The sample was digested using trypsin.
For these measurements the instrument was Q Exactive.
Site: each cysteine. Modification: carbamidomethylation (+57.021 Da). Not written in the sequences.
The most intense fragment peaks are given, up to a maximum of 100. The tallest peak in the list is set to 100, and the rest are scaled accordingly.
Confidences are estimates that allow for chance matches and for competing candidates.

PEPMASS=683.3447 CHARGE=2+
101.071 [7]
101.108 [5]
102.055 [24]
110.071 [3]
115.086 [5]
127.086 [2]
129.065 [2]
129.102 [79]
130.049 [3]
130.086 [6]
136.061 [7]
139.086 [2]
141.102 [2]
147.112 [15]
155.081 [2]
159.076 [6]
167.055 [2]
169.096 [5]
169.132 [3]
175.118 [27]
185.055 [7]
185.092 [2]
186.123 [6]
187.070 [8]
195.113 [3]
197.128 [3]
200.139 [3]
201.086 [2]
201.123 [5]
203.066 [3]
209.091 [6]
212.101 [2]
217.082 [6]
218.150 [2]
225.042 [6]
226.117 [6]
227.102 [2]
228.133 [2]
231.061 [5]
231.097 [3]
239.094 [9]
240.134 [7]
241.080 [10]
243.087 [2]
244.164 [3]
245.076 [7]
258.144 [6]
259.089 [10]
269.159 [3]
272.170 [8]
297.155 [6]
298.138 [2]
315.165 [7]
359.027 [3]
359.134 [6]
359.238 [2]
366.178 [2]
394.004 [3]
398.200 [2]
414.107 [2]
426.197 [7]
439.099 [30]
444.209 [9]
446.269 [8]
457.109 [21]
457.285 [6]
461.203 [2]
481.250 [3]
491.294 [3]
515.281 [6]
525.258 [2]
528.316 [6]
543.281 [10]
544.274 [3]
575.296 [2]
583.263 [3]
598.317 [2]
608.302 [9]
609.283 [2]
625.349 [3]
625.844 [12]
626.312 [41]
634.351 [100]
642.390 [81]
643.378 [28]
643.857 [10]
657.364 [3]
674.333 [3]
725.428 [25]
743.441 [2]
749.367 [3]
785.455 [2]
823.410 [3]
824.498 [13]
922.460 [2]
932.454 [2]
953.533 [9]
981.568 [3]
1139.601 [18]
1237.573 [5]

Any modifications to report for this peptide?
Yes, report phosphorylation on T6.

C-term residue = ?
R, that is, arginine.

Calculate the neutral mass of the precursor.
Multiplying (m/z − 1.00728) by 2 gives a neutral mass of 1364.675 Da.

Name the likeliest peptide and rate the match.
KGEEVT[Phospho]PVSAIR
Match confidence: confident
Next best: n/a

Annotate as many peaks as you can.
101.108 -> a1; 102.055 -> imm E; 159.076 -> internal SA; 169.096 -> b2-17; 169.132 -> internal PV-28; 175.118 -> y1; 186.123 -> b2; 187.070 -> internal GE; 197.128 -> internal PV; 231.097 -> internal EE-28; 240.134 -> internal VSA-18; 241.080 -> internal EE-18; 258.144 -> internal VSA; 259.089 -> internal EE; 297.155 -> b3-18; 298.138 -> b3-17; 315.165 -> b3; 359.238 -> y3; 426.197 -> b4-18; 444.209 -> b4; 446.269 -> y4; 515.281 -> a5; 525.258 -> b5-18; 528.316 -> y5-17; 543.281 -> b5; 626.312 -> b6-98; 634.351 -> prec-98^2; 642.390 -> y6; 674.333 -> prec-18^2; 725.428 -> y7-98; 823.410 -> y7; 824.498 -> y8-98; 922.460 -> y8; 953.533 -> y9-98; 1139.601 -> y11-98; 1237.573 -> y11